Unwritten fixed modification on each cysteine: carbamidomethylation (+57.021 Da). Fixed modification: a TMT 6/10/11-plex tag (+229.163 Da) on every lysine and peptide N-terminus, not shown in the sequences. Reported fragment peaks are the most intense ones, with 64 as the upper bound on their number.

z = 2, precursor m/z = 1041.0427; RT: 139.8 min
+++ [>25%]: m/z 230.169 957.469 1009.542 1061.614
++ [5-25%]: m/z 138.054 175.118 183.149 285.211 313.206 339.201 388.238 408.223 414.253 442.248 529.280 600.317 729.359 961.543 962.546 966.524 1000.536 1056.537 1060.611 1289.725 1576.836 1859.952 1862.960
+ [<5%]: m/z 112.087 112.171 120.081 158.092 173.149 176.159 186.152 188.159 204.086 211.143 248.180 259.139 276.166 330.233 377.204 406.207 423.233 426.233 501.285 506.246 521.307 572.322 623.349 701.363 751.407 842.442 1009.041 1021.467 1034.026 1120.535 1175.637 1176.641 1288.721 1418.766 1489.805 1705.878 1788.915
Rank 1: M[+15.9949]ESAELDVPIQSIFTR
Conf.: confident, 99%
Theoretical neutral mass: 2080.0713 Da
Precursor mass error: -0.2 ppm
Intensity explained: 49%
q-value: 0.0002
Fragment annotation: 230.169 tag ion, 1061.614 y9+ M+1, 957.469 b7-CH4SO+, 1060.611 y9+, 175.118 y1+, 962.546 y8+ M+1, 961.543 y8+, 729.359 b5-CH4SO+, 442.248 b2-CH4SO+, 1056.537 b8-CH4SO+, 529.280 b3-CH4SO+, 600.317 b4-CH4SO+, 1021.467 b7+, 259.139 y2-NH3+, 406.207 y3-NH3+, 842.442 b6-CH4SO+, 423.233 y3+, 1009.041 prec-CH4SO++, 1175.637 y10+, 1288.721 y11+, 377.204 b1+, 158.092 y1-NH3+, 623.349 y5+, 120.081 imm F, 276.166 y2+, 1120.535 b8+, 506.246 b2+, 112.087 imm R-NH3, 751.407 y6+

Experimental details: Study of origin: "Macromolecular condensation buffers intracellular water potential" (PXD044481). The sample derives from Mus musculus. Sample details: material: primary lung fibroblasts; tmt channels: control, hypoosmotic, hyperosmotic, low temperature, high temperature (duplicates) mixed in one run. The digesting enzyme was trypsin. These are HCD spectra acquired on Q Exactive.